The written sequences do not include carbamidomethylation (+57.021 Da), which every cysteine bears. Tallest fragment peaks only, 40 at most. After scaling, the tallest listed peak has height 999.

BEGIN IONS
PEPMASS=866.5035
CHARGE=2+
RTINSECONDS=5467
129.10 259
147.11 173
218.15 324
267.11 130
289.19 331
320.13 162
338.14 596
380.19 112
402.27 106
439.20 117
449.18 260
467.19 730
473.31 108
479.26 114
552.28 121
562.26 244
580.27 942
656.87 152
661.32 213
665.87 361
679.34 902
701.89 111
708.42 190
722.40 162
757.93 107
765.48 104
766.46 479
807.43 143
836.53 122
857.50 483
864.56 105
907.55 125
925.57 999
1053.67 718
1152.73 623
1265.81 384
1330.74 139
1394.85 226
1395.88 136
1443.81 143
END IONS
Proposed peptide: EAHELVKPILEAIAAK
ID confidence: 99%
Alternatives: none found
PTMs: none
Molecular formula: C79H134N20O23
Monoisotopic mass: 1730.9931 Da
Intensity explained: 94%
Bond coverage: 11 of 15
Annotated peaks:
y1	147.11
y2	218.15
y3	289.19
y4	402.27
y5	473.31
y9	925.57
y10	1053.67
y11	1152.73
y12	1265.81
y13	1394.85
y14^2	766.46
b3	338.14
b4	467.19
b5	580.27
b6	679.34
b7	807.43
b12	1330.74
b12^2	665.87
b13	1443.81
b13^2	722.40
b14^2	757.93
y1-H2O	129.10
y9-H2O	907.55
b3-H2O	320.13
b4-H2O	449.18
b5-H2O	562.26
b6-H2O	661.32
b12-H2O^2	656.87
a4	439.20
a5	552.28
prec-H2O^2	857.50
HE internal	267.11
HEL internal	380.19
HELV internal	479.26

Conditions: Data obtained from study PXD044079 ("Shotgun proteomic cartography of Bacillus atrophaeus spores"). Taxon: Bacillus atrophaeus ATCC 9372. Recorded for this sample: strain: ATCC 9372; material: spores; extract: SDS-PAGE single band, trypsin digest. Protein cleavage by trypsin. MS/MS acquired on Q Exactive HF.